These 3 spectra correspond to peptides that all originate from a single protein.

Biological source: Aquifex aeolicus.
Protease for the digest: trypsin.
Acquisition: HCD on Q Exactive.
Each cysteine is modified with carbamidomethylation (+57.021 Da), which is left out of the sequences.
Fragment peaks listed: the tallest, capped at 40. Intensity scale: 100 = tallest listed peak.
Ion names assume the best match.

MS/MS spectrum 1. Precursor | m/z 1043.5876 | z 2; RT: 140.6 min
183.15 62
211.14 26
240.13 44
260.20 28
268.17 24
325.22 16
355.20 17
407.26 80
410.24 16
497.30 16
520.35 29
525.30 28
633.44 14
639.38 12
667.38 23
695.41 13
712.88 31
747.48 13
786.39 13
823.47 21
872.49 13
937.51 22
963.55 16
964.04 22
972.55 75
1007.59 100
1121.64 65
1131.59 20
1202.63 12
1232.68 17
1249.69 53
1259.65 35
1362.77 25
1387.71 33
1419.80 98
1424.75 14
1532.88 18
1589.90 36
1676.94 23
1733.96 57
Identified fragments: 260.20 y(2); 407.26 y(3); 520.35 y(4); 633.44 y(5); 747.48 y(6); 1007.59 y(8); 1121.64 y(9); 1249.69 y(10); 1362.77 y(11); 1419.80 y(12); 1532.88 y(13); 1589.90 y(14); 1676.94 y(15); 1733.96 y(16); 972.55 y(18)^2+; 240.13 b(3); 410.24 b(5); 667.38 b(8); 963.55 y(18)-18^2+; 964.04 y(18)-17^2+; 639.38 a(8); 183.15 internal PI-28; 211.14 internal PI; 268.17 internal PIG; 355.20 internal PIGS; 525.30 internal PIGSGL
Leading candidate: AAPIGSGLGLQNPYNLIFIK
ID confidence: 99%

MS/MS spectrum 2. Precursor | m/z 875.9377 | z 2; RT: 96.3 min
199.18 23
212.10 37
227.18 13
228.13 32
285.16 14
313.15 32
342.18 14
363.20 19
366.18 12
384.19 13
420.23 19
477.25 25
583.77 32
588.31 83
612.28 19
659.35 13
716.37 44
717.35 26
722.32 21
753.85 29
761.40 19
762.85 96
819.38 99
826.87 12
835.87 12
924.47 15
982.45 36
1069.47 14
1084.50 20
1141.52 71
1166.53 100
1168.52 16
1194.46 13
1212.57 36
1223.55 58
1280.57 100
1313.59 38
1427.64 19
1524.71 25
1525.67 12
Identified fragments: 761.40 y(7); 924.47 y(8); 1084.50 y(9); 1141.52 y(10); 1212.57 y(11); 1313.59 y(12); 1427.64 y(13); 1524.71 y(14); 762.85 y(14)^2+; 227.18 b(2); 753.85 y(14)-18^2+; 199.18 a(2); 313.15 internal PNT; 384.19 internal PNTA
Leading candidate: ILPNTAGCYTAEEAIK
ID confidence: 99%

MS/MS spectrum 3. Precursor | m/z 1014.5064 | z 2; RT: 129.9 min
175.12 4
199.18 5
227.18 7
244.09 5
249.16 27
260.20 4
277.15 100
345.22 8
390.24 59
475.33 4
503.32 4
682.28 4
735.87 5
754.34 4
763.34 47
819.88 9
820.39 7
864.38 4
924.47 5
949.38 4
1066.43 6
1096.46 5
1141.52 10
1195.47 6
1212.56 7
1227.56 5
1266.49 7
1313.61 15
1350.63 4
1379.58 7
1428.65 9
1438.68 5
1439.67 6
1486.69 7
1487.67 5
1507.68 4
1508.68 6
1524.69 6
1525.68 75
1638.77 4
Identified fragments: 260.20 y(2); 924.47 y(8); 1141.52 y(10); 1212.56 y(11); 1313.61 y(12); 1525.68 y(14); 763.34 y(14)^2+; 1638.77 y(15); 819.88 y(15)^2+; 277.15 b(2); 390.24 b(3); 503.32 b(4); 1507.68 y(14)-18; 754.34 y(14)-18^2+; 1350.63 b(12)-18; 249.16 a(2); 475.33 a(4); 199.18 internal LI-28; 227.18 internal LI; 1508.68 y(14)-18 13C
Leading candidate: YLILPN(deam)TAGCYTAEEAIK
ID confidence: 99%

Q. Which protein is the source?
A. Thiazole synthase (thiG, O67926).

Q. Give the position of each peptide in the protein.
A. YLILPNTAGCYTAEEAIK (75-92), ILPNTAGCYTAEEAIK (77-92), AAPIGSGLGLQNPYNLIFIK (164-183).

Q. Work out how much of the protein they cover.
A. 38 of its 267 residues (14%).